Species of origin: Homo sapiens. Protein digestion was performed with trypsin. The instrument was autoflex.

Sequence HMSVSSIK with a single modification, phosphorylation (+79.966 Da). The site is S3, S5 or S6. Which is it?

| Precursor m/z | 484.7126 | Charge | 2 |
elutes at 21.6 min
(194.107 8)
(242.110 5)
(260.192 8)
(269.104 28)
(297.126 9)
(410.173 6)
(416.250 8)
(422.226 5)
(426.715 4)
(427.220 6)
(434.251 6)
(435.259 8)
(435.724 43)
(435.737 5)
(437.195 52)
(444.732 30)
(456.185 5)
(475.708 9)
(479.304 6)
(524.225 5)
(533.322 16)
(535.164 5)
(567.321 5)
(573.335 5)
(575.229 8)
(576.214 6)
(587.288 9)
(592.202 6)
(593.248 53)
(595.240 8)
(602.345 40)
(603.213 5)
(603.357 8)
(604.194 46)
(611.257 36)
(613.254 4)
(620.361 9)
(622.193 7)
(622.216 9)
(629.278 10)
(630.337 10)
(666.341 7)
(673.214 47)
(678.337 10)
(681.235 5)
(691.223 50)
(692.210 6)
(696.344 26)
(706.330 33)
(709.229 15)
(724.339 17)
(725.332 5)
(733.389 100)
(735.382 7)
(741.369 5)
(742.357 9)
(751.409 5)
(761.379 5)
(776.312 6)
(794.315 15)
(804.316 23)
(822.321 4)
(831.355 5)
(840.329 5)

The site that agrees with y4 at 434.251, y5 at 533.322 and b4 at 535.164 is S3 and not S5. y4 at 434.251, y5 at 533.322 and b5 at 622.193 can be matched with the modification on S3, but not with it on S6. The site is S3, and the peptide is written HMS(ph)VSSIK.

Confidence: almost certain
Annotation: {"y7-H3PO4": 733.389, "b4-H3PO4": 437.195, "b6-H2O": 691.223, "b5-H2O": 604.194, "prec-H3PO4^2+": 435.724, "y6-H3PO4": 602.345, "b6-H3PO4": 611.257, "b2": 269.104, "b7-H2O": 804.316, "b7-H3PO4": 724.339, "y5": 533.322, "b6": 709.229, "a7": 794.315, "prec-H2O^2+": 475.708, "y2": 260.192, "y4-H2O": 416.250, "b5": 622.193, "y4": 434.251, "b4": 535.164, "b5-H3PO4": 524.225, "y7": 831.355, "a6": 681.235, "b7": 822.321}